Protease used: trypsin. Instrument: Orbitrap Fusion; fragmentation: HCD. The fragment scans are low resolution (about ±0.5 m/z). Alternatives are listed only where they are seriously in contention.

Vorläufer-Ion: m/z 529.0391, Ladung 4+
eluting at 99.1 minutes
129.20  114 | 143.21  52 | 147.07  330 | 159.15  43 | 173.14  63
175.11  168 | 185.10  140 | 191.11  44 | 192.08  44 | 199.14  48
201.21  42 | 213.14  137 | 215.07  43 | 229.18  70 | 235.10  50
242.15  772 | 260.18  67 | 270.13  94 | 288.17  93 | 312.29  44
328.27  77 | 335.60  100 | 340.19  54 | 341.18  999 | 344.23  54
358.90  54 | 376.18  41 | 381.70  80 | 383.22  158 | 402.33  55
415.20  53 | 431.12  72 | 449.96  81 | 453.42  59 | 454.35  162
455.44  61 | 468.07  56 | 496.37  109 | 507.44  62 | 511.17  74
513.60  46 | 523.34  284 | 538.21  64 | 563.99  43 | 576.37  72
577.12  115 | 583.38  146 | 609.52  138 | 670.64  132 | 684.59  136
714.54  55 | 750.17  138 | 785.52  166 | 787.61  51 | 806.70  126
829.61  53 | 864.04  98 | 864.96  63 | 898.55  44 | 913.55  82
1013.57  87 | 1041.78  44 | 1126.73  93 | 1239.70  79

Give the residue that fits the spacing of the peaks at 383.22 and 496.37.
It works out to 113.15, which fits leucine or isoleucine (L/I) (residue mass 113.08).

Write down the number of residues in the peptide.
Peptide length = 19 residues.

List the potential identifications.
SSIVDLMKLLDLDSSLHAR
Estimated probability: 99%

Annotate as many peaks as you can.
147.07 (a2), 175.11 (b2 or y1), 785.52 (y7), 383.22 (y3), 583.38 (y5), 750.17 (y13++), 609.52 (y16+++), 684.59 (y12++), 806.70 (y14++), 496.37 (y4), 864.04 (y15++), 270.13 (b3-H2O), 288.17 (b3), 1126.73 (y10), 1013.57 (y9), 913.55 (y16++), 449.96 (y8++), 1239.70 (y11), 229.18 (y2-NH3), 260.18 (a3), 507.44 (y9++), 898.55 (y8), 563.99 (y10++)

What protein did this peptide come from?
DUF3597 domain-containing protein (KEC54_25235, A0AAX3WFK1), residues 80 to 98 (not unique: other genes encoding it, 1).

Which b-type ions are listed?
b3.